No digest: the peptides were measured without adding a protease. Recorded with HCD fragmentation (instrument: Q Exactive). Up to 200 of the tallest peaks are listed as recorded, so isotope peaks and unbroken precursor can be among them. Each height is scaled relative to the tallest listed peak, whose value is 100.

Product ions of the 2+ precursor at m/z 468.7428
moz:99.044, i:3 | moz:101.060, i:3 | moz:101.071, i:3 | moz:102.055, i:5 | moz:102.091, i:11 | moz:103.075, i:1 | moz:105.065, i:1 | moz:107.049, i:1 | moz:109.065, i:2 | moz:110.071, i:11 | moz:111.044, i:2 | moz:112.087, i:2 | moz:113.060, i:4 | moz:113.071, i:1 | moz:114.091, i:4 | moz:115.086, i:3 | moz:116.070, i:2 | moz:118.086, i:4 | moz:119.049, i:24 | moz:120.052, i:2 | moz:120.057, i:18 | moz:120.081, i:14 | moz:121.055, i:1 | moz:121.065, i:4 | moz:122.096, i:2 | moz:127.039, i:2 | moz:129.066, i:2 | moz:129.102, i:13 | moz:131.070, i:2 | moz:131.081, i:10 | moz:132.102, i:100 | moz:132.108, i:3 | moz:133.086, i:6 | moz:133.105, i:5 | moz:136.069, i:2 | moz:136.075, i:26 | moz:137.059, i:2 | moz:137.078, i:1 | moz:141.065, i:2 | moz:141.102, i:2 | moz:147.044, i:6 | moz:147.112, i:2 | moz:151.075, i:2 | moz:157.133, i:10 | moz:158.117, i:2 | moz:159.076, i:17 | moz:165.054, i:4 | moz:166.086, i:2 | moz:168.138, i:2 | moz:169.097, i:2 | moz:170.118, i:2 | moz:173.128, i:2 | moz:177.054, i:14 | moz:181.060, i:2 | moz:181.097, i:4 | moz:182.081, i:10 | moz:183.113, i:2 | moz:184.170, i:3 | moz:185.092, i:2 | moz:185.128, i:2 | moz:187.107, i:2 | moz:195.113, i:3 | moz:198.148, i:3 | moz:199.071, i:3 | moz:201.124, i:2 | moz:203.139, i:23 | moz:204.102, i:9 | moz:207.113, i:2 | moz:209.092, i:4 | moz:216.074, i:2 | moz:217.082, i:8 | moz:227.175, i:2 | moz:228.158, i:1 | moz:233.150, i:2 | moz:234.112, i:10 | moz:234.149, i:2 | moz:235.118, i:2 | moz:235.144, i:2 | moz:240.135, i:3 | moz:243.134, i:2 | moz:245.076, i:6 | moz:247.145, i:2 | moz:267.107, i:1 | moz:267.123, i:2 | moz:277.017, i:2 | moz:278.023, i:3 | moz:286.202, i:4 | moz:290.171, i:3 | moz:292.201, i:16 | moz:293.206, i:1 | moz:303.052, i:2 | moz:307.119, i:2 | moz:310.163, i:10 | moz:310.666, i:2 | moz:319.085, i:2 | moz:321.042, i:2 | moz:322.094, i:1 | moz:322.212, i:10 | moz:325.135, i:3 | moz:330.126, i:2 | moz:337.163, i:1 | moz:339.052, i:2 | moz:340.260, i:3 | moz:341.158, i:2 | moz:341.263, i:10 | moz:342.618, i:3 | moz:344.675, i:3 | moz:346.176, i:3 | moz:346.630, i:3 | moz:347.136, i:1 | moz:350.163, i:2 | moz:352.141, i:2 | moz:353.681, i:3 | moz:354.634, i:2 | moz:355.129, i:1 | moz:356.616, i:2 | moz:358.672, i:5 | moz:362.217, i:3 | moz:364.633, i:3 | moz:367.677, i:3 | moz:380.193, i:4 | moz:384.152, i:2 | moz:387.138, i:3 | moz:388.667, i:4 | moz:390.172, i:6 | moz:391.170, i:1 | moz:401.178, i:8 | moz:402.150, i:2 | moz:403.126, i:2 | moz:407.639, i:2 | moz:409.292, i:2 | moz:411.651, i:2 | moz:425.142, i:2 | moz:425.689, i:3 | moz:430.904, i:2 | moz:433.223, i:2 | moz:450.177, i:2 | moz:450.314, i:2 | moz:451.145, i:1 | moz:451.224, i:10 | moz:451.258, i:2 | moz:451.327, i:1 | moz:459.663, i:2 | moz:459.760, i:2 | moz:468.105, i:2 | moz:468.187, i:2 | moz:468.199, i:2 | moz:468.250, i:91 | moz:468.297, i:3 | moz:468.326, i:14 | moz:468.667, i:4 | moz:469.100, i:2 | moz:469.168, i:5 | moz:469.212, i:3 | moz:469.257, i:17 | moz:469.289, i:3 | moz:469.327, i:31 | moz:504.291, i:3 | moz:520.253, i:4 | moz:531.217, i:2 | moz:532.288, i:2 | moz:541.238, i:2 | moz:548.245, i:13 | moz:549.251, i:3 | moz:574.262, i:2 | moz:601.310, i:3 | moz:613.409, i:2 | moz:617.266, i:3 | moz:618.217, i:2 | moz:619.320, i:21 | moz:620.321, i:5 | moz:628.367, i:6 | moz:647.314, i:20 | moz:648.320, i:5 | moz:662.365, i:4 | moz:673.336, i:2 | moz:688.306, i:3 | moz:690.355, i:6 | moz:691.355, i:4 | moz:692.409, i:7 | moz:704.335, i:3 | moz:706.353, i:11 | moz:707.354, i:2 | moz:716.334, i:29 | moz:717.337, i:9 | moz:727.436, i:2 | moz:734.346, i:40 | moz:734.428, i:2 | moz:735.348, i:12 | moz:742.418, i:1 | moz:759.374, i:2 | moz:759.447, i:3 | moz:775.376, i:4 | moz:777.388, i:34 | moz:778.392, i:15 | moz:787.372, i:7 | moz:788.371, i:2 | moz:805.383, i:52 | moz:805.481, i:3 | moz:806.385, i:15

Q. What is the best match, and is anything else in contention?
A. DERFVSAI
Estimated probability: 0.99

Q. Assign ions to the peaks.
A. 132.102 -> y1 | 805.383 -> b7 | 734.346 -> b6 | 777.388 -> a7 | 716.334 -> b6-H2O | 203.139 -> y2 | 619.320 -> a5 | 647.314 -> b5 | 806.385 -> b7 13C | 778.392 -> a7 13C | 120.081 -> imm(F) | 548.245 -> b4 | 735.348 -> b6 13C | 706.353 -> a6 | 717.337 -> b6-H2O 13C | 217.082 -> a2 | 401.178 -> b3 | 787.372 -> b7-H2O | 692.409 -> y6 | 245.076 -> b2 | 358.672 -> b6-H2O++ | 133.105 -> y1 13C | 648.320 -> b5 13C | 620.321 -> a5 13C | 102.055 -> imm(E) | 114.091 -> y1-H2O | 520.253 -> a4 | 367.677 -> b6++ | 549.251 -> b4 13C | 290.171 -> y3 | 185.128 -> y2-H2O | 532.288 -> int(ERFV) | 707.354 -> a6 13C | 384.152 -> b3-NH3 | 112.087 -> imm(R-NH3) | 531.217 -> b4-NH3 | 788.371 -> b7-H2O 13C

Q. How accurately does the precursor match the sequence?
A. The theoretical value, m/z 468.7429, yields a relative error of -0.2 ppm.